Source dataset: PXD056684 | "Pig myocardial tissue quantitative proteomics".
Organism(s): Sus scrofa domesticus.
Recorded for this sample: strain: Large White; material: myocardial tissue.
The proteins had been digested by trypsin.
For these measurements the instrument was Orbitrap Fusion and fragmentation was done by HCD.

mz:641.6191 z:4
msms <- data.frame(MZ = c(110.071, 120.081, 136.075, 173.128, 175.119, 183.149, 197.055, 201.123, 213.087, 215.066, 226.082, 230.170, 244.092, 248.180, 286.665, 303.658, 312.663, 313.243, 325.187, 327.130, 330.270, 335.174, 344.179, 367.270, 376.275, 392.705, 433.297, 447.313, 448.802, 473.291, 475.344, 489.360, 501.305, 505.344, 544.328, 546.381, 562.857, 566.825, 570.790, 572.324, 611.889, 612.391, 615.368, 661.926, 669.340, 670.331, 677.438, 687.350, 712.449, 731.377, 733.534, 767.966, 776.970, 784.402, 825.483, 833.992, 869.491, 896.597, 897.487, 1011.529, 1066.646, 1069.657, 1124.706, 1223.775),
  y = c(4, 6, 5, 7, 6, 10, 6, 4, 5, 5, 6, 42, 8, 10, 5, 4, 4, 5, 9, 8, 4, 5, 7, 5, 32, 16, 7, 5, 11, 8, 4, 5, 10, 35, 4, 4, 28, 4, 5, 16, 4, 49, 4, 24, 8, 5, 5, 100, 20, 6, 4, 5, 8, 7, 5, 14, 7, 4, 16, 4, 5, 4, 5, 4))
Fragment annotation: y1 (376.275), y2 (733.534), y2++ (367.270), y3 (896.597), y3++ (448.802), y4++ (505.344), y5 (1124.706), y5++ (562.857), y6 (1223.775), y6++ (612.391), y7++ (661.926), y8++ (712.449), y9++ (776.970), y10++ (833.992), b2 (572.324), b2++ (286.665), b3 (687.350), b3++ (344.179), b4 (784.402), b4++ (392.705), b5 (897.487), b6 (1011.529), b7++ (570.790), y9-H2O++ (767.966), y10-NH3++ (825.483), b3-H2O (669.340), b3-NH3 (670.331), b3-H2O++ (335.174), a2 (544.328), a5 (869.491), int(TV-CO) (173.128), int(TV) (201.123), int(DP) (213.087), int(NE-H2O) (226.082), int(NE) (244.092), int(PLN) (325.187), immonium Y (136.075), intact tag (230.170)
Putative peptide: [+229.1629]-NK[+100.0160]DPLNETVVDLYK[+229.1629]K[+229.1629]
Confidence: high
Modified residues: a TMT 6/10/11-plex tag on the N-terminus, succinylation on K2, a TMT 6/10/11-plex tag on K14 and a TMT 6/10/11-plex tag on K15
Elemental formula: C107[13C]12H194N23[15N]3O35
Mass error: -1.6 ppm
Share of listed intensity explained: 79%
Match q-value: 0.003
Precursor neutral mass: 2562.447 Da